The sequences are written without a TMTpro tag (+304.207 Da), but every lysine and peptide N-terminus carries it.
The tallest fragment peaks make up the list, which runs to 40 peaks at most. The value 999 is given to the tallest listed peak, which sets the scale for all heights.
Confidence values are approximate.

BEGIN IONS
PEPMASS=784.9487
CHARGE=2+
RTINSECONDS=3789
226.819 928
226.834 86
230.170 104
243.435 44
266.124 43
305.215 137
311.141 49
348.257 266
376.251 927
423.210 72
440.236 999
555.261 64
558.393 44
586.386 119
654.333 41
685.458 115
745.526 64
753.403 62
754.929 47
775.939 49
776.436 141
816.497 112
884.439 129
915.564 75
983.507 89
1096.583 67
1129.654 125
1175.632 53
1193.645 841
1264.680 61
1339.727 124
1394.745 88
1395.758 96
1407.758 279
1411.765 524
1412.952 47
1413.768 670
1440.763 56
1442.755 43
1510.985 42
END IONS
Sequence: APLVMVVDHQR (confidence 0.99)
Formula: C63[13C]7H118N18[15N]2O18S
Monoisotopic mass: 1567.8829 Da
Matched intensity: 58%
Residues whose order the peaks leave open: H9-R11
Matched peaks: 440.236 (y3) | 376.251 (b1) | 1193.645 (y10) | 348.257 (a1) | 776.436 (parent-NH3++) | 305.215 (intact tag) | 884.439 (y7) | 1129.654 (b8) | 586.386 (b3) | 685.458 (b4) | 816.497 (b5) | 983.507 (y8) | 915.564 (b6) | 423.210 (y3-NH3) | 1096.583 (y9) | 555.261 (y4) | 753.403 (y6) | 1175.632 (y10-H2O) | 775.939 (parent-H2O++) | 558.393 (a3) | 266.124 (internal HQ) | 654.333 (y5)

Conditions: Digestion was done with trypsin. What were the spectra measured on? Orbitrap Fusion Lumos.